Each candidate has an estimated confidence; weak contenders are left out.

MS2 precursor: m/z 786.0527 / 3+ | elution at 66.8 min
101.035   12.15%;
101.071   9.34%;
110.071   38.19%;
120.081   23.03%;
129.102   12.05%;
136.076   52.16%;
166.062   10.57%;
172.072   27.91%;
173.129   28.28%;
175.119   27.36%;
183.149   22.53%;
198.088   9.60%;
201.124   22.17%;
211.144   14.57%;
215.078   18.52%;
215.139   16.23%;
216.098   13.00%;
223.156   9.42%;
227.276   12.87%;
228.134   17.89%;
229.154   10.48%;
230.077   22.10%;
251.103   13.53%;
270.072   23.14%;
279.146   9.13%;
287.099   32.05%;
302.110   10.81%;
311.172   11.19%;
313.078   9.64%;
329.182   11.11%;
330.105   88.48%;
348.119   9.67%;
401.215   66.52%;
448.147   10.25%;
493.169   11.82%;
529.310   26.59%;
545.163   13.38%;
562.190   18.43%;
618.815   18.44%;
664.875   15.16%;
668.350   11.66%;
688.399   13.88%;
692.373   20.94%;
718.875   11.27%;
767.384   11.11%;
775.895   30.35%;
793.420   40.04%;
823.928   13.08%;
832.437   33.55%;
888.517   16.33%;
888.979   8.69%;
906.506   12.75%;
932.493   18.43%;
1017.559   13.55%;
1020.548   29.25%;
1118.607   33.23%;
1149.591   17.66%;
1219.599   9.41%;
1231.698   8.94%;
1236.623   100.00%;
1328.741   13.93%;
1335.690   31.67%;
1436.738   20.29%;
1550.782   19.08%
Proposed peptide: [+43.0058]-GNDYSILNTVSENLTYKPER
Confidence: fair, 80%
Alternatives: anything else [speculative, 20%]
Assigned peaks:
m/z 101.035: b1+
m/z 136.076: imm Y
m/z 173.129: internal SI-CO
m/z 175.119: y1+
m/z 198.088: internal NT-H2O
m/z 201.124: internal SI
m/z 215.078: b2+
m/z 215.139: internal LT
m/z 216.098: internal NT
m/z 228.134: internal LN
m/z 230.077: internal ND
m/z 251.103: internal YS
m/z 302.110: a3+
m/z 311.172: internal LNT-H2O
m/z 313.078: b3-NH3+
m/z 329.182: internal LNT
m/z 330.105: b3+
m/z 401.215: y3+
m/z 493.169: b4+
m/z 529.310: y4+
m/z 562.190: b5-H2O+
m/z 618.815: y10++
m/z 668.350: y11++
m/z 692.373: y5+
m/z 718.875: y12++
m/z 767.384: y13-NH3++
m/z 775.895: y13++
m/z 793.420: y6+
m/z 823.928: y14-NH3++
m/z 832.437: y14++
m/z 888.979: y15++
m/z 906.506: y7+
m/z 932.493: y16++
m/z 1020.548: y8+
m/z 1149.591: y9+
m/z 1219.599: y10-NH3+
m/z 1236.623: y10+
m/z 1335.690: y11+
m/z 1436.738: y12+
m/z 1550.782: y13+

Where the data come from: Proteolysis was carried out with trypsin. Fragmentation was carried out by HCD.